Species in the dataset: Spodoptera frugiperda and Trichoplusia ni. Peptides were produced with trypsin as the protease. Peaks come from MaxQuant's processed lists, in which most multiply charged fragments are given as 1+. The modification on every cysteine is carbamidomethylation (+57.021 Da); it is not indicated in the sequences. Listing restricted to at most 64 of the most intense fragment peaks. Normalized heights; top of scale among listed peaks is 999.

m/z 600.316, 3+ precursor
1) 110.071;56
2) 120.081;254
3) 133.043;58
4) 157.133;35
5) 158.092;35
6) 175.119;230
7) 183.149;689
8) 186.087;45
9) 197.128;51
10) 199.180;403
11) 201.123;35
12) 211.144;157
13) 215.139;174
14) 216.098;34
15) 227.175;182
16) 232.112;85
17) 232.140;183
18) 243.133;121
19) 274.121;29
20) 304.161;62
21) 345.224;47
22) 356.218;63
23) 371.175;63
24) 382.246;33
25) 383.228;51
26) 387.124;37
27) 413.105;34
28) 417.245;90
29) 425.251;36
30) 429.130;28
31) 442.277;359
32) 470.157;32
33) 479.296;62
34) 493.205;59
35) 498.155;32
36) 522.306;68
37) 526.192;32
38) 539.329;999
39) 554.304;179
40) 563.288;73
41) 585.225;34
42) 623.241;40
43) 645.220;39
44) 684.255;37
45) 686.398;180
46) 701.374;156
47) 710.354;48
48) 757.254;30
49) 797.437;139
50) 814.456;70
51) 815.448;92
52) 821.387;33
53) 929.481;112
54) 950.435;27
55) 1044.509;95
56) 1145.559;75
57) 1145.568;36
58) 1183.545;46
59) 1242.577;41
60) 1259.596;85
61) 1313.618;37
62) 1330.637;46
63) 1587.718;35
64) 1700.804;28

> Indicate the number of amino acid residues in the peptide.
Length: 15 residues.

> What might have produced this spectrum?
LLELANTDDLFHLER
How sure: secure, 99%
Close rivals: nothing close

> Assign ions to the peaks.
* 110.071 = imm. H
* 120.081 = imm. F
* 158.092 = y1-NH3
* 175.119 = y1
* 199.180 = a2
* 227.175 = b2
* 304.161 = y2
* 356.218 = b3
* 417.245 = y3
* 554.304 = y4
* 701.374 = y5
* 797.437 = y6-NH3
* 814.456 = y6
* 929.481 = y7
* 1044.509 = y8
* 1145.559 = y9
* 1242.577 = y10-NH3
* 1259.596 = y10
* 1313.618 = y11-NH3
* 1330.637 = y11

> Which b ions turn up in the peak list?
b2 and b3.

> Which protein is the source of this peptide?
Eukaryotic translation initiation factor 3 subunit A (LOC118274470, A0A9R0DT39, Spodoptera frugiperda), residues 455 to 469 (not unique: other genes encoding it, 1).